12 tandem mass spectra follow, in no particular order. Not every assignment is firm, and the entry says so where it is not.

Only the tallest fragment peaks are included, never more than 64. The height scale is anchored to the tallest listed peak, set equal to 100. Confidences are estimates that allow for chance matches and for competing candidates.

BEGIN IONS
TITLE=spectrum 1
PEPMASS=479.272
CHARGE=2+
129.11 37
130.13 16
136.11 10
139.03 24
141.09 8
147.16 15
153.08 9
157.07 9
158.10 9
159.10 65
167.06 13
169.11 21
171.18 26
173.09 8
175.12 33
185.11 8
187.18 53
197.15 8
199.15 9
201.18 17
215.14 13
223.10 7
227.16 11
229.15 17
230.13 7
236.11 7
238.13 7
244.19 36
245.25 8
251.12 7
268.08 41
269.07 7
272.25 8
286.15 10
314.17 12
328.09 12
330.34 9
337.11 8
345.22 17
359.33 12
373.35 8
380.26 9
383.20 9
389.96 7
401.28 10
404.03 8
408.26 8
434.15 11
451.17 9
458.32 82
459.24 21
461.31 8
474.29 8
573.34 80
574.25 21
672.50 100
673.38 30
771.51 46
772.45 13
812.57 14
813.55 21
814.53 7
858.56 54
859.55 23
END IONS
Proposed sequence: RTSLDVPK(+42.01) [65%] / something unlisted [35%]
Peaks accounted for:
m/z 286.15: y2+
m/z 401.28: y7++
m/z 345.22: b3+
m/z 458.32: b4+
m/z 573.34: b5+
m/z 672.50: b6+
m/z 171.18: y1-H2O+
m/z 268.08: y2-H2O+
m/z 328.09: b3-NH3+
m/z 129.11: a1+
m/z 459.24: b4+ M+1
m/z 574.25: b5+ M+1
m/z 673.38: b6+ M+1

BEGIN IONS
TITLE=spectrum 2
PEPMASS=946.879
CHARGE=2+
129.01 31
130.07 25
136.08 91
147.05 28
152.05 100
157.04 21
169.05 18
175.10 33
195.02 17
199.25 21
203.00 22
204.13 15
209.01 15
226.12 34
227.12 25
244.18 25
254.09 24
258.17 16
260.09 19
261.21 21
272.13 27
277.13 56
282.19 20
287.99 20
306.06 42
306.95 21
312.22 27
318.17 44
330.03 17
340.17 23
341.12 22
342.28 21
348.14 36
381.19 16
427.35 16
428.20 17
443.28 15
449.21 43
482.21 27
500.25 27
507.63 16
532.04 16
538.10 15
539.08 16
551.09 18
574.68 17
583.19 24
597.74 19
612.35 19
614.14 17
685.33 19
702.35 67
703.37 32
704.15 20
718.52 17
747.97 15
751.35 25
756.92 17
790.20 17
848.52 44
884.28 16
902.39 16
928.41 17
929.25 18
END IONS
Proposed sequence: not identified

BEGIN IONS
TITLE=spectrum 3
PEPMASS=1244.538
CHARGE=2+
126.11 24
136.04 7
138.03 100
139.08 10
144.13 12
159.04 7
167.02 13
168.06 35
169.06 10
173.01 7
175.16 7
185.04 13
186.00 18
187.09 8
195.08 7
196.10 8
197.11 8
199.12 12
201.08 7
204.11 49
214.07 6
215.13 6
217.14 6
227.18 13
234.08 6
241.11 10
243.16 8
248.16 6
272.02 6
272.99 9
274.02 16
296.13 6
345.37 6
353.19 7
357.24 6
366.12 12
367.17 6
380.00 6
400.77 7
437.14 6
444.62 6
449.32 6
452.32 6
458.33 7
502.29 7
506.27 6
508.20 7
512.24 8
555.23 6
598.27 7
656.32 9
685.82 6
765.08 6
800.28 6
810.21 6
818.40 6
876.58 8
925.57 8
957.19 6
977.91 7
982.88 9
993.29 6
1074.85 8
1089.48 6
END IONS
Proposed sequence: unknown

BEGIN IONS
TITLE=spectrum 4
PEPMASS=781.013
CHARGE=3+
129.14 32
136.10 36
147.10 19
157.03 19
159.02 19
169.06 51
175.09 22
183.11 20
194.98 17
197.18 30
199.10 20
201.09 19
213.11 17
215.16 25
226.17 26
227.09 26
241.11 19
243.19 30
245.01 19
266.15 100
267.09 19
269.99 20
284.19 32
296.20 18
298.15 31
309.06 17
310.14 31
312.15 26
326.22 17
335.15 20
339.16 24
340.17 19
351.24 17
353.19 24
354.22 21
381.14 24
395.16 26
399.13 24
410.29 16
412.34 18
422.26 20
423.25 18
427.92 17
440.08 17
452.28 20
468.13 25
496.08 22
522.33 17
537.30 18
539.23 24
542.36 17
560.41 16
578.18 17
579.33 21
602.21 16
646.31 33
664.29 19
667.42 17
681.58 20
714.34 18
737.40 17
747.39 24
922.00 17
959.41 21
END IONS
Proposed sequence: no reliable match

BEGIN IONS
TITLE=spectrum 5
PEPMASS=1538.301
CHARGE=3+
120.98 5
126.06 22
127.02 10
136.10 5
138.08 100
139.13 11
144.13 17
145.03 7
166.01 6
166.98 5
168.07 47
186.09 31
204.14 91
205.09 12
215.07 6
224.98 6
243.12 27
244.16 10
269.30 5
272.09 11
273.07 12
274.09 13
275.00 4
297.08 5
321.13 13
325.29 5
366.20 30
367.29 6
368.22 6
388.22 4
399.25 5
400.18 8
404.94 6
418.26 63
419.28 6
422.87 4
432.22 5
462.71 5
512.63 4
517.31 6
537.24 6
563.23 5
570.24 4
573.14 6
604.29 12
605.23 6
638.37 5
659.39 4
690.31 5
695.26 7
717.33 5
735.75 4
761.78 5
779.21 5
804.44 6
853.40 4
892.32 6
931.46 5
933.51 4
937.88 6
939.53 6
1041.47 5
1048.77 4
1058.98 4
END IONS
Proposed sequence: none found

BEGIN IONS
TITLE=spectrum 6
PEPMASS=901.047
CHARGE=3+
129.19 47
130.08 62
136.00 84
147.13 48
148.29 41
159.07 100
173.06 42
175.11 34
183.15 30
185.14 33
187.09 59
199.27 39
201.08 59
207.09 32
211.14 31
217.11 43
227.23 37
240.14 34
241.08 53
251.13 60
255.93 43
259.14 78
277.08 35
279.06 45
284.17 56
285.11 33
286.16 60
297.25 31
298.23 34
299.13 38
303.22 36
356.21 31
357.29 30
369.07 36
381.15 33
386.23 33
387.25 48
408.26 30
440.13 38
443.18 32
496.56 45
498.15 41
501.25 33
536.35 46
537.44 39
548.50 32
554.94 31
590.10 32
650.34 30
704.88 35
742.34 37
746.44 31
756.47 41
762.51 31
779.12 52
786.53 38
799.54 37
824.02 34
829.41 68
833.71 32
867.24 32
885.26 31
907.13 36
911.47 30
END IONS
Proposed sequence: unassigned

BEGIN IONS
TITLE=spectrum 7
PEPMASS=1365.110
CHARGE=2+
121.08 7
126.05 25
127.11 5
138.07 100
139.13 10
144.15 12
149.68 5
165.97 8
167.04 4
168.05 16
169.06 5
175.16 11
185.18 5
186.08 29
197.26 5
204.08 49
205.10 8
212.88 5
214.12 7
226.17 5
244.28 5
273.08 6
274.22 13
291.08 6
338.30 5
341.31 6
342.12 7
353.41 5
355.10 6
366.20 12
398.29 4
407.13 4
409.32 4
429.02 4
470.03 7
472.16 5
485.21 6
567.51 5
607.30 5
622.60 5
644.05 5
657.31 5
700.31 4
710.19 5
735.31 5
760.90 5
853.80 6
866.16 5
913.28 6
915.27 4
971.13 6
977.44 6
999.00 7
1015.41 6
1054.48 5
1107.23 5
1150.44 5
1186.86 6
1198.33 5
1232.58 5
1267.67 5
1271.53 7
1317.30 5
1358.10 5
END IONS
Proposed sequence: no reliable match

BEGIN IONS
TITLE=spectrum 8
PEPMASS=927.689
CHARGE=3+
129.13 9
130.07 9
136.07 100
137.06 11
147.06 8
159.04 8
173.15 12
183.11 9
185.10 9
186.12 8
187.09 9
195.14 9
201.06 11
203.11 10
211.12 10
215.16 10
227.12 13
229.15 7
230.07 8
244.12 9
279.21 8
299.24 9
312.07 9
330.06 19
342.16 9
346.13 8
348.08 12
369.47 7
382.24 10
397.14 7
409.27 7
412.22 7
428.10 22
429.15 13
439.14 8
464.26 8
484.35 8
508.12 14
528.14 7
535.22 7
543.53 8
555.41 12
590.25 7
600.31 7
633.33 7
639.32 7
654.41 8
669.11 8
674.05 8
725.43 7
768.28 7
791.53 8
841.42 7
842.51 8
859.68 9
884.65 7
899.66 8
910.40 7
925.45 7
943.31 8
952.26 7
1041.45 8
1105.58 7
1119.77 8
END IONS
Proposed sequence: none found

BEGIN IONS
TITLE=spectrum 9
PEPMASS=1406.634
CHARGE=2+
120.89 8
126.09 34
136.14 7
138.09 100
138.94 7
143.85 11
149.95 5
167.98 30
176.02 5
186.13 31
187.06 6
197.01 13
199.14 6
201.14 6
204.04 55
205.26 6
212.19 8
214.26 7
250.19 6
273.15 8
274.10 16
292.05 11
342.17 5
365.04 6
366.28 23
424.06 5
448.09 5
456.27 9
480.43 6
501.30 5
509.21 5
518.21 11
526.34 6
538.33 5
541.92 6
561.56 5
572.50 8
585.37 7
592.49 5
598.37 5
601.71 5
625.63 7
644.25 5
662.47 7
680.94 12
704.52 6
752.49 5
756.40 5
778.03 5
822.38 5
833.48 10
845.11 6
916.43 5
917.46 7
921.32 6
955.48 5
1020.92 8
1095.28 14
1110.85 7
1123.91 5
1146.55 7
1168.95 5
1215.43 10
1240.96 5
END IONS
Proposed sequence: no reliable match

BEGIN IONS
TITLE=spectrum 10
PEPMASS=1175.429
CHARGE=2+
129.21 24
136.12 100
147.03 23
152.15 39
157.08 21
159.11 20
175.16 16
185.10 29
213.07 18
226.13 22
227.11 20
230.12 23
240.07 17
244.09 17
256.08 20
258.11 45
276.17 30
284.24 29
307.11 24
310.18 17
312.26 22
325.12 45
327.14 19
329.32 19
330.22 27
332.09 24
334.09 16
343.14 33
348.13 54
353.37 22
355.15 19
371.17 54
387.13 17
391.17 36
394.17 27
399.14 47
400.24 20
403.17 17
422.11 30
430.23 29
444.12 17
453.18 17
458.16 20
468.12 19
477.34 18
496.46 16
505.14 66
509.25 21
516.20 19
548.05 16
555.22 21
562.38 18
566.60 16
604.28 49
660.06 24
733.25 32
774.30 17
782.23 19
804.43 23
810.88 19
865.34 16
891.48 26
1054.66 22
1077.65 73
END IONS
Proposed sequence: (-17.03)-QDGSSSAS(+79.97)DPDADYSAEVNDEK [45%] / (-17.03)-QDGSSS(+79.97)ASDPDADYSAEVNDEK [40%] / (-17.03)-QDGSS(+79.97)SASDPDADYSAEVNDEK [10%]
Peaks accounted for (first sequence):
m/z 147.03: y1+
m/z 276.17: y2+
m/z 391.17: y3+
m/z 505.14: y4+
m/z 604.28: y5+
m/z 733.25: y6+
m/z 804.43: y7+
m/z 891.48: y8+
m/z 1054.66: y9+
m/z 284.24: b3+
m/z 371.17: b4+
m/z 458.16: b5+
m/z 256.08: a3+
m/z 343.14: a4+
m/z 430.23: a5+
m/z 136.12: immonium Y

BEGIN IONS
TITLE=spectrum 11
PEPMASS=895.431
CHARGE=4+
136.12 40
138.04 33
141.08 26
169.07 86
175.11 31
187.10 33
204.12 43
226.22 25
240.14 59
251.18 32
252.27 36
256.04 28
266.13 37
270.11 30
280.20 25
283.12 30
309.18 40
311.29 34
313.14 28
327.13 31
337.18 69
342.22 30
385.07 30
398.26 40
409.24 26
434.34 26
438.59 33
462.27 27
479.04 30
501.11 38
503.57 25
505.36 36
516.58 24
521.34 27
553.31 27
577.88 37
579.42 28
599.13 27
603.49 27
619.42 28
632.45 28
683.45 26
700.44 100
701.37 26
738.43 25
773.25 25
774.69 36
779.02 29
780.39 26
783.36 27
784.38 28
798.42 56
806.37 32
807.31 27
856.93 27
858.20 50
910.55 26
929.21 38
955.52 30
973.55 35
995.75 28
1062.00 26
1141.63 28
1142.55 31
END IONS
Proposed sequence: none found

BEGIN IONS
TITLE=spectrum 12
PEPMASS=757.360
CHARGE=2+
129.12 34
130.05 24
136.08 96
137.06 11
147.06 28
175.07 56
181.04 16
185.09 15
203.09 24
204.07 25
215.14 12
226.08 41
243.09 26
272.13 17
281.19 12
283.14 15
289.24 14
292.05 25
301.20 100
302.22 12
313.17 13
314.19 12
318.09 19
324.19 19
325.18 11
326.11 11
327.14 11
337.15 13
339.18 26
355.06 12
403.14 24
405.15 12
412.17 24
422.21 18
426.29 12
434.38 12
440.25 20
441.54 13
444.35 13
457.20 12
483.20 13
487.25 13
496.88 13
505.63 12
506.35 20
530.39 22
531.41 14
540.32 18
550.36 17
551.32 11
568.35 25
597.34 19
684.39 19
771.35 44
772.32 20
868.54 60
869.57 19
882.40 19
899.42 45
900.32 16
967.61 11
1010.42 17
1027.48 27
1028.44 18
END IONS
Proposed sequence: (-17.03)-QVLYQQSSGHNNR [99%]
Chemical formula: C63H96N22O22 | Theoretical neutral mass: 1512.7070 Da
Peaks accounted for:
m/z 175.07: y1+
m/z 289.24: y2+
m/z 403.14: y3+
m/z 540.32: y4+
m/z 684.39: y6+
m/z 771.35: y7+
m/z 899.42: y8+
m/z 1027.48: y9+
m/z 324.19: b3+
m/z 487.25: b4+
m/z 272.13: y2-NH3+
m/z 882.40: y8-NH3+
m/z 1010.42: y9-NH3+
m/z 597.34: y5+ or b5-H2O+
m/z 136.08: immonium Y
m/z 772.32: y7+ M+1
m/z 900.32: y8+ M+1
m/z 1028.44: y9+ M+1

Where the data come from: This one is from Mus musculus. The data come from Orbitrap Fusion Lumos. Fragment m/z values are accurate only to about 0.5.